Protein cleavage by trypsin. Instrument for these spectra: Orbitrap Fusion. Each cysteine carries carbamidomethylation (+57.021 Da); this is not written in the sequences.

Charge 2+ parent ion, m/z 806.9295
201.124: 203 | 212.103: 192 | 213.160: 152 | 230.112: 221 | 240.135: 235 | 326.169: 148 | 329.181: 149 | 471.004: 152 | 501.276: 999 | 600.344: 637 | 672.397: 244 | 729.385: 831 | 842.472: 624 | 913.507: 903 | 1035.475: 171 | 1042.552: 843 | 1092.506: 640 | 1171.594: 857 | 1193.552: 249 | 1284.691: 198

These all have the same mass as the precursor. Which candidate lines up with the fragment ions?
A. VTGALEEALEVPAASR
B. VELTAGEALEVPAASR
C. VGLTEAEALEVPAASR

(A)
The number of matched b and y ions is 10 for A, 6 for B and 6 for C.

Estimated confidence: very high, 99%
Explained peaks:
501.28	y5
913.51	y9
1171.59	y11
1042.55	y10
729.39	y7
600.34	y6
842.47	y8
240.14	b3-18
230.11	internal TGA
201.12	b2
1284.69	y12
212.10	internal TGA-18
329.18	b4
326.17	internal EVP